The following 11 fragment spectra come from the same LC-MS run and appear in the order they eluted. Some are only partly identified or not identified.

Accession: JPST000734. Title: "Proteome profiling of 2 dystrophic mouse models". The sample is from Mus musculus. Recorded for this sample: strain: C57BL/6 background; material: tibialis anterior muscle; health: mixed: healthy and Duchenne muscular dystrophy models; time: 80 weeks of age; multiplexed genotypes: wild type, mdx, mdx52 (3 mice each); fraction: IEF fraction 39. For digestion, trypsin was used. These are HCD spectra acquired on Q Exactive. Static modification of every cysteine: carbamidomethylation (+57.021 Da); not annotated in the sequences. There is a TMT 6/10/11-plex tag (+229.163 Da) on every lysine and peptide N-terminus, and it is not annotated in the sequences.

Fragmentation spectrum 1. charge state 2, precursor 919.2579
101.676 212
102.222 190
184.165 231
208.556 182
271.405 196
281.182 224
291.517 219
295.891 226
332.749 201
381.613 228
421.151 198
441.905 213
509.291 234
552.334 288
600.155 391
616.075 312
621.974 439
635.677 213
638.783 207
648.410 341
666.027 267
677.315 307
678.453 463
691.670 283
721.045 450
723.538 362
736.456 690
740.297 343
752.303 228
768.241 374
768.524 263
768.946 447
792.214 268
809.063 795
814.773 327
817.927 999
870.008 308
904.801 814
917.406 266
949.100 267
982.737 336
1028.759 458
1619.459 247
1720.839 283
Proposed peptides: no reliable match
Precursor neutral mass: 1836.501 Da

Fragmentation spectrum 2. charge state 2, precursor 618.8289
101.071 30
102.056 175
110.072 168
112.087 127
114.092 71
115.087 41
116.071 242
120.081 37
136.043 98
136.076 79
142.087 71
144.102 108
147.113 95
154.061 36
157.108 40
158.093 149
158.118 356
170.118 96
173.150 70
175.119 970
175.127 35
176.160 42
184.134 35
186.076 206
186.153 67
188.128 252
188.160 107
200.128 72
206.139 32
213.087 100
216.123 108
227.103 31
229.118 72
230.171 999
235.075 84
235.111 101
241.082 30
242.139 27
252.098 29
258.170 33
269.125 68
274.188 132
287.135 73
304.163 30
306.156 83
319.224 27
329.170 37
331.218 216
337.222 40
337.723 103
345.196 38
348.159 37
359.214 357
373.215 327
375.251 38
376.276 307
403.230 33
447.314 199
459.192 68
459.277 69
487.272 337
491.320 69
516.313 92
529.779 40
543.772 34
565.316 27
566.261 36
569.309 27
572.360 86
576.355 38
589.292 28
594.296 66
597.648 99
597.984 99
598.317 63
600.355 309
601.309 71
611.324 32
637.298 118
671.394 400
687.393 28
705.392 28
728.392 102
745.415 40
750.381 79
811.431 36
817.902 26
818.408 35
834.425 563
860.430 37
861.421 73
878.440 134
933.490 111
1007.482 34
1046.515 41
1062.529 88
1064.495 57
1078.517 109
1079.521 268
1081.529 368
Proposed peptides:
1. EAGM(ox)SVLER (weak, 50%)
Precursor neutral mass: 1235.643 Da
Peaks accounted for: imm(E) (102.056) | imm(R-NH3) (112.087) | y1-H2O (157.108) | y1-NH3 (158.093) | y1 (175.119) | tag ion (230.171) | y2-NH3 (287.135) | y2 (304.163) | a1 (331.218) | b1 (359.214) | a3 (459.277) | b3 (487.272) | y4 (516.313) | y6 (750.381) | y8-H2O (860.430) | y8-NH3 (861.421) | y8 (878.440) | b7 (933.490) | b8 (1062.529)

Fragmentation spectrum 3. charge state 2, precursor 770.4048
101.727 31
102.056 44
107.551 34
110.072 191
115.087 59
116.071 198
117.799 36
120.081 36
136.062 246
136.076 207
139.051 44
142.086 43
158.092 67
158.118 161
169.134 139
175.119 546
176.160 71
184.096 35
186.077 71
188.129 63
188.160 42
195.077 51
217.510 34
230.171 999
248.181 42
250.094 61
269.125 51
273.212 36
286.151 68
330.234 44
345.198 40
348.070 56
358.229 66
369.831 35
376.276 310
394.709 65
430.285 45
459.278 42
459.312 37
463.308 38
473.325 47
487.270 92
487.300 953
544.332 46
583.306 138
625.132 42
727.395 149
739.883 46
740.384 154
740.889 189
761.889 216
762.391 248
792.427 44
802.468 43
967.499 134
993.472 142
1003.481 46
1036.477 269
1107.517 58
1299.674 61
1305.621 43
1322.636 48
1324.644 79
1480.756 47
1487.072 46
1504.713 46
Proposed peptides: no peptide assigned
Precursor neutral mass: 1538.795 Da

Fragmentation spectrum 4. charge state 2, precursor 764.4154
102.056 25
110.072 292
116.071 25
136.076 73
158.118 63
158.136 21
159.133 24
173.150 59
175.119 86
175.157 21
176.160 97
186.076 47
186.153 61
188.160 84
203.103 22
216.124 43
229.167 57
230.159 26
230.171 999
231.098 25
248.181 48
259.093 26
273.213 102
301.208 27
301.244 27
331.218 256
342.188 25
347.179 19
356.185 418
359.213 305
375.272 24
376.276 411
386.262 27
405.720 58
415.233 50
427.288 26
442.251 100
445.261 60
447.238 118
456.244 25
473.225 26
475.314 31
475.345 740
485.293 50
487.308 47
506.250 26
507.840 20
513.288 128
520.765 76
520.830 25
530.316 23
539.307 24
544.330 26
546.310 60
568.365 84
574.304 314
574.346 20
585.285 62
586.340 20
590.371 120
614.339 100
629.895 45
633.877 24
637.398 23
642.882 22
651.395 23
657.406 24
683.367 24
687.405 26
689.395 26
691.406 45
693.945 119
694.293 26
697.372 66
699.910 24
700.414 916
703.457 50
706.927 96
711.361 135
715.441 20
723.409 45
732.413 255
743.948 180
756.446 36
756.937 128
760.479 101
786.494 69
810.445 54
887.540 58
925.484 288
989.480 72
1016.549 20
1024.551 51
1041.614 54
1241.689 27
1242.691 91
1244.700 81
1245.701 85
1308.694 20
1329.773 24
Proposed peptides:
1. EM(ox)ATM(ox)IDVK (weak, 55%)
Precursor neutral mass: 1526.816 Da
Peaks accounted for: imm(E) (102.056) | tag ion (230.171) | a1 (331.218) | b1 (359.213) | y1 (376.276) | b2-CH4SO (442.251) | y2 (475.345) | b2 (506.250) | b3-CH4SO (513.288) | y3 (590.371) | b4-CH4SO (614.339) | y4 (703.457) | p-CH4SO 2+ (732.413) | y5-CH4SO (786.494) | y6-CH4SO (887.540) | b7-CH4SO (989.480)

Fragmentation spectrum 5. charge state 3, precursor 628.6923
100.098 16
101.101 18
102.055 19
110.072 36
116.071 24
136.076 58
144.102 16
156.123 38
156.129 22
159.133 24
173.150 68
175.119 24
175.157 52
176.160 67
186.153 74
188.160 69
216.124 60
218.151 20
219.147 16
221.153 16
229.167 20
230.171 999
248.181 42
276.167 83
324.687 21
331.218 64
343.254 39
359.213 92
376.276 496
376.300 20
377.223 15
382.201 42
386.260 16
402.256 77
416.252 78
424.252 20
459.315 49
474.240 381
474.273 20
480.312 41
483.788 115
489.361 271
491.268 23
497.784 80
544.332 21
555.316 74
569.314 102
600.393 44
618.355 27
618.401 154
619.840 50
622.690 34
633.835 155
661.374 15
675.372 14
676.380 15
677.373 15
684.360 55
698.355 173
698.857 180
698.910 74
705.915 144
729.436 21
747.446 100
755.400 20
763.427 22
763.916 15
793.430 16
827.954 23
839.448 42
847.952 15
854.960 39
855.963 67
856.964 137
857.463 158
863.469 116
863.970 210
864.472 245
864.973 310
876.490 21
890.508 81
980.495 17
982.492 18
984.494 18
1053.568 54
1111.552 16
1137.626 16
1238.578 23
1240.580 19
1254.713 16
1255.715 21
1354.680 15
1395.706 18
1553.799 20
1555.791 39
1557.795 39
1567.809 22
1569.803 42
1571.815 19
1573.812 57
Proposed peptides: no confident match
Precursor neutral mass: 1883.055 Da

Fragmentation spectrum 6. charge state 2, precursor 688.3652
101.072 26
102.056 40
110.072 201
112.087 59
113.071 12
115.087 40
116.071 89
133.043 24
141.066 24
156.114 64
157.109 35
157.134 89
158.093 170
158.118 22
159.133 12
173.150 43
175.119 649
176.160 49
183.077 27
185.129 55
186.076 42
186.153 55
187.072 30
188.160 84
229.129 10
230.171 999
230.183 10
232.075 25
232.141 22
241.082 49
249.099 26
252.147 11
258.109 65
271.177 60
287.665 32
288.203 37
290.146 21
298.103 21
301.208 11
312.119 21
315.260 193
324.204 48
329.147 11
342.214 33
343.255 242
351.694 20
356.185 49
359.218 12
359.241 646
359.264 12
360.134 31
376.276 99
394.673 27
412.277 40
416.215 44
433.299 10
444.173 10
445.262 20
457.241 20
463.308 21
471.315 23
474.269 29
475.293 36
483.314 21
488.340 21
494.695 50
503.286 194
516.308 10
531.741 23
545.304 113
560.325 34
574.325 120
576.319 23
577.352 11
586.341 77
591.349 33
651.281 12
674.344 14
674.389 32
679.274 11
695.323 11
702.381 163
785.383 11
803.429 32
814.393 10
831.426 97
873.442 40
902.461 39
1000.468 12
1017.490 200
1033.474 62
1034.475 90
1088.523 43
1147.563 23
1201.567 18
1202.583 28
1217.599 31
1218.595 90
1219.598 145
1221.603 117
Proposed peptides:
1. LCAQEADALR (very strong, 99%)
PTMs: only the fixed ones | Formula: C54[13C]4H99N16[15N]O19S | Bond coverage: 9 of 9 | Precursor neutral mass: 1374.716 Da
Peaks accounted for: imm(Q) (101.072) | imm(E) (102.056) | imm(R-NH3) (112.087) | imm(C(cam)) (133.043) | y1-H2O (157.109) | int. AL-CO (157.134) | y1-NH3 (158.093) | y1 (175.119) | int. AL (185.129) | int. AD (187.072) | tag ion (230.171) | int. CA (232.075) | int. QE (258.109) | y2-NH3 (271.177) | y2 (288.203) | a1 (315.260) | int. AQE (329.147) | y3-NH3 (342.214) | b1 (343.255) | y3 (359.241) | int. CAQ (360.134) | int. QEAD (444.173) | y4-NH3 (457.241) | y4 (474.269) | a2 (475.293) | b2 (503.286) | y5 (545.304) | b3 (574.325) | y6 (674.344) | a4 (674.389) | b4 (702.381) | y7-NH3 (785.383) | a5 (803.429) | b5-NH3 (814.393) | b5 (831.426) | y8 (873.442) | b6 (902.461) | b7-NH3 (1000.468) | b7 (1017.490) | y9 (1033.474) | b8 (1088.523)

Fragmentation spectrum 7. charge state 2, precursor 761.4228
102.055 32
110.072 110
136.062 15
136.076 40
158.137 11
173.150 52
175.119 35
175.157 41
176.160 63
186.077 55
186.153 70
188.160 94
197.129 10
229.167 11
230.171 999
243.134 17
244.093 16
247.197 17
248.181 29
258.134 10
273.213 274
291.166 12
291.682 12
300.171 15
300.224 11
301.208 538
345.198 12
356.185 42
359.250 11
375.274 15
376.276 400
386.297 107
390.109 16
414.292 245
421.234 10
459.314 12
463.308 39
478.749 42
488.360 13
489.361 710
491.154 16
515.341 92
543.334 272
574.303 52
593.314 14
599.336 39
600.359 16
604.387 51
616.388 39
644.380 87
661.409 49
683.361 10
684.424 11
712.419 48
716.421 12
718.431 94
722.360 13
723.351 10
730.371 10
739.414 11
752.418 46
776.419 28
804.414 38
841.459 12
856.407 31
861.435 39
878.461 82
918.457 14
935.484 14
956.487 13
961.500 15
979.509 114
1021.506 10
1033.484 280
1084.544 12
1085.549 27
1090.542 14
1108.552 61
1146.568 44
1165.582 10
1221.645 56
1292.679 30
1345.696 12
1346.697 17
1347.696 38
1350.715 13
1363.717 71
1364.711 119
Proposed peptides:
1. ALETCGGDLK (very strong, 99%)
PTMs: only the fixed ones | Formula: C59[13C]8H114N14[15N]2O21S | Bond coverage: 9 of 9 | Precursor neutral mass: 1520.831 Da
Peaks accounted for: imm(E) (102.055) | tag ion (230.171) | int. LE (243.134) | a1 (273.213) | b1 (301.208) | y1-NH3 (359.250) | y1 (376.276) | a2 (386.297) | int. CGGD (390.109) | b2 (414.292) | y2 (489.361) | a3 (515.341) | b3 (543.334) | y3 (604.387) | a4 (616.388) | b4 (644.380) | y4 (661.409) | y5 (718.431) | p-H2O 2+ (752.418) | a5 (776.419) | b5 (804.414) | b6 (861.435) | y6 (878.461) | b7 (918.457) | y7-H2O (961.500) | y7 (979.509) | b8 (1033.484) | y8-H2O (1090.542) | y8 (1108.552) | b9 (1146.568) | y9 (1221.645)

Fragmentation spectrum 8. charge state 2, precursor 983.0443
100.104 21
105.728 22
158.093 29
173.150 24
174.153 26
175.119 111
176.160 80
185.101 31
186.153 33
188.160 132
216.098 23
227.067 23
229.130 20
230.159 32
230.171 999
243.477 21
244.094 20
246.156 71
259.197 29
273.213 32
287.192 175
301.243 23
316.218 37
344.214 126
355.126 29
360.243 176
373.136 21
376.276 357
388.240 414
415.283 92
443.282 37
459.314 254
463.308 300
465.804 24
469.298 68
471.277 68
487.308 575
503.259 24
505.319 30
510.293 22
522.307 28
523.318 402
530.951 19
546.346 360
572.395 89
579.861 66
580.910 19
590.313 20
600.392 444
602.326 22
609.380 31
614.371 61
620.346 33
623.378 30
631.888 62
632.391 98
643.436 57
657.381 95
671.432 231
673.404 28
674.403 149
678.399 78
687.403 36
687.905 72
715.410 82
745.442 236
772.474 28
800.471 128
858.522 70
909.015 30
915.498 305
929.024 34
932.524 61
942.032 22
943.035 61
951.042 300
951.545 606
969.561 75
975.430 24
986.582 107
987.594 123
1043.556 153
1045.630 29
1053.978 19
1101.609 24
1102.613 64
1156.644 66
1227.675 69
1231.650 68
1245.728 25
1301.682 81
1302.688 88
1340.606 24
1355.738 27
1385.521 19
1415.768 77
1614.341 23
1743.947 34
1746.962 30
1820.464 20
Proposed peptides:
1. GTVLAEDQLAQM(ox)SK (very strong, 99%)
PTMs: oxidation on M12 | Formula: C78[13C]8H147N19[15N]2O28S | Bond coverage: 13 of 13 | Precursor neutral mass: 1964.074 Da
Peaks accounted for: tag ion (230.171) | a1 (259.197) | b1 (287.192) | int. EDQ-H2O (355.126) | a2 (360.243) | int. EDQ (373.136) | y1 (376.276) | b2 (388.240) | a3 (459.314) | y2 (463.308) | b3-H2O (469.298) | b3 (487.308) | y3-CH4SO (546.346) | a4 (572.395) | b4 (600.392) | a5 (643.436) | b5 (671.432) | y4-CH4SO (674.403) | y5-CH4SO (745.442) | a6 (772.474) | b6 (800.471) | y6-CH4SO (858.522) | b7 (915.498) | p-CH4SO 2+ (951.042) | p-CH4SO 2+ iso1 (951.545) | y7-CH4SO (986.582) | y7-CH4SO iso1 (987.594) | b8 (1043.556) | y8-CH4SO (1101.609) | b9 (1156.644) | b10 (1227.675) | b11 (1355.738)

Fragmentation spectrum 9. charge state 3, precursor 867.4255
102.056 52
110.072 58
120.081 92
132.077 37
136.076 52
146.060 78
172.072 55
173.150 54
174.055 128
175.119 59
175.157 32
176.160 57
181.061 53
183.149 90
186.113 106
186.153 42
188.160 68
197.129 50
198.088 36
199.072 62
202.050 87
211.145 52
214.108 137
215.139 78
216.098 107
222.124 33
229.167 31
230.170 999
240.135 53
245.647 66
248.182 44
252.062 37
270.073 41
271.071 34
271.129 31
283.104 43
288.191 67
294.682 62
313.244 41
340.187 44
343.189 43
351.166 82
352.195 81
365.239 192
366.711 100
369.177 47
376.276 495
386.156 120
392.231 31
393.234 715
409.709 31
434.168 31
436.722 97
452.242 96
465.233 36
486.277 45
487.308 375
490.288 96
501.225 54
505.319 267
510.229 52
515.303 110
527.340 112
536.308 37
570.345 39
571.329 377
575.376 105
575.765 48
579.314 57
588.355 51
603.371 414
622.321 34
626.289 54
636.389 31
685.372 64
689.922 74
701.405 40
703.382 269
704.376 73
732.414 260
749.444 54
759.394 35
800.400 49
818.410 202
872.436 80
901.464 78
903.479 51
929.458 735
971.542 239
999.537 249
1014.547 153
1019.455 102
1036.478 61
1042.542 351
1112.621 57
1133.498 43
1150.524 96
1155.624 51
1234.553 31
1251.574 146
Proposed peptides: unknown
Precursor neutral mass: 2599.255 Da

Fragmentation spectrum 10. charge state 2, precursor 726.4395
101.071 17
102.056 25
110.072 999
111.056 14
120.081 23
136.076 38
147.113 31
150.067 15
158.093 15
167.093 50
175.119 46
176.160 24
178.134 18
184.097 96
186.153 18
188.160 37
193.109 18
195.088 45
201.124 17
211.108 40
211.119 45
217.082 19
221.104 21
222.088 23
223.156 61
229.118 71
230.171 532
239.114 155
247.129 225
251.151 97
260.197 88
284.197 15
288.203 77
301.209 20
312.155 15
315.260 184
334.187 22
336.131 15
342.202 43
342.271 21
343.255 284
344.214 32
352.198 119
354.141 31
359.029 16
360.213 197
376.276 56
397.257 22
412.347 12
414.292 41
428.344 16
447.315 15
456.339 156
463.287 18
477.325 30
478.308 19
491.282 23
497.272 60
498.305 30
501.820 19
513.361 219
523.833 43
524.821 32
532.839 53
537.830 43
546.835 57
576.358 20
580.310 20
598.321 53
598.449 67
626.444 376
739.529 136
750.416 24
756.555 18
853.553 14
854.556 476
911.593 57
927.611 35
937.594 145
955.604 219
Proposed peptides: unknown
Precursor neutral mass: 1450.864 Da

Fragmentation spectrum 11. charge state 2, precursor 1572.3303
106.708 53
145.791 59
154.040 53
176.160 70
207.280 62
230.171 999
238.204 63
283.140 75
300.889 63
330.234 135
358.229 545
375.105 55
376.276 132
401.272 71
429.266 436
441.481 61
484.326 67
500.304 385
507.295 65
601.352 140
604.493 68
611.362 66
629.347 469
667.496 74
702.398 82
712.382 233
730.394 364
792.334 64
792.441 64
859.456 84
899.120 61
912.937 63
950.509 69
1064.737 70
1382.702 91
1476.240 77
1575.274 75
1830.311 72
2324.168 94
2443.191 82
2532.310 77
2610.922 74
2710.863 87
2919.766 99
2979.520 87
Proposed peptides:
1. QAAETFPANIQVVYDGLFGTNTNSK (strong, 90%)
PTMs: only the fixed ones | Formula: C135[13C]8H221N33[15N]2O44 | Bond coverage: 9 of 24 | Precursor neutral mass: 3142.646 Da
Peaks accounted for: tag ion (230.171) | int. PAN (283.140) | a1 (330.234) | b1 (358.229) | y1 (376.276) | a2 (401.272) | b2 (429.266) | b3 (500.304) | a4 (601.352) | b4 (629.347) | a5 (702.398) | b5-H2O (712.382) | b5 (730.394) | y5 (792.441) | b6-H2O (859.456) | y7 (950.509) | y11 (1382.702)